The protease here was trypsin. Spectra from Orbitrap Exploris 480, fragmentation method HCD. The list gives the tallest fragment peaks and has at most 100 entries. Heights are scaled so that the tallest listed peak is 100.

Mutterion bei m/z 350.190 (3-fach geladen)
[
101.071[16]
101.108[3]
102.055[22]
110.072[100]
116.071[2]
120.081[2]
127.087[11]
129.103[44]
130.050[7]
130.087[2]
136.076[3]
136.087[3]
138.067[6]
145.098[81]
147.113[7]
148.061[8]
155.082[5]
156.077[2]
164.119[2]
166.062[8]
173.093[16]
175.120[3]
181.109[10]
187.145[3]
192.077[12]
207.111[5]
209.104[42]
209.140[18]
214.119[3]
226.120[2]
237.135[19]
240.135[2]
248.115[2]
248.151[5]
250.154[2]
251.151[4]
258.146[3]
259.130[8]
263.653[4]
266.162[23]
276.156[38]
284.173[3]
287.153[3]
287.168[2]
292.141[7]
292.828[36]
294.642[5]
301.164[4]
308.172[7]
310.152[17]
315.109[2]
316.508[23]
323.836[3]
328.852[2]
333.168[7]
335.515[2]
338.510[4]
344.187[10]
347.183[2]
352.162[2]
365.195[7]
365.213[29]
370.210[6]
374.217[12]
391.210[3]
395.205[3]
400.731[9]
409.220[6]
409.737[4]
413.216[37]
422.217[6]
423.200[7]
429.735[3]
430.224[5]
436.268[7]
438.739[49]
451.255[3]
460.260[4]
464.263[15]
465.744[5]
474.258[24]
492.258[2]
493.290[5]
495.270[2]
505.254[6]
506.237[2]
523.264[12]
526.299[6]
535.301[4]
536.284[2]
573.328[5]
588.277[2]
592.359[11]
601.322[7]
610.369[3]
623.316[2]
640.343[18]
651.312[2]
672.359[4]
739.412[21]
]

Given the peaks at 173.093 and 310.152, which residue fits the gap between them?
The peaks are 137.059 apart, matching histidine (H) with residue mass 137.059.

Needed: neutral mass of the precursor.
With 1.00728 as the proton mass, (m/z − 1.00728) × 3 = 1047.548 Da.

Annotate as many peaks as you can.
- 148.061: y(1) +E
- 276.156: y(2) +K
- 413.216: y(3) +H
- 207.111: y(3)²⁺
- 526.299: y(4) +I
- 263.653: y(4)²⁺
- 640.343: y(5) +N
- 739.412: y(6) +V
- 370.210: y(6)²⁺
- 438.739: y(7)²⁺ +H
- 292.828: y(7)³⁺
- 474.258: y(8)²⁺ +A
- 316.508: y(8)³⁺
- 173.093: b(2) +TA
- 310.152: b(3) +H
- 409.220: b(4) +V
- 523.264: b(5) +N
- 451.255: b(8)²⁺ +IHK
- 130.050: y(1)-H2O
- 258.146: y(2)-H2O
- 259.130: y(2)-NH3
- 395.205: y(3)-H2O
- 623.316: y(5)-NH3
- 429.735: y(7)-H2O²⁺
- 430.224: y(7)-NH3²⁺
- 465.744: y(8)-NH3²⁺
- 155.082: b(2)-H2O
- 292.141: b(3)-H2O
- 391.210: b(4)-H2O
- 505.254: b(5)-H2O
- 506.237: b(5)-NH3
- 145.098: a(2)
- 495.270: a(5)
- 344.187: precursor-H2O³⁺
- 181.109: internal AH-CO
- 209.104: internal AH
- 209.140: internal HV-CO
- 214.119: internal VN
- 237.135: internal HV
- 251.151: internal IH
- 266.162: internal HK
- 308.172: internal AHV
- 365.195: internal NIH
- 422.217: internal AHVN
- 464.263: internal HVNI
- 493.290: internal NIHK
- 101.108: immonium K
- 102.055: immonium E
- 110.072: immonium H

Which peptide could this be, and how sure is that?
TAHVNIHKE
Certainty: almost certain
Alternatives: n/a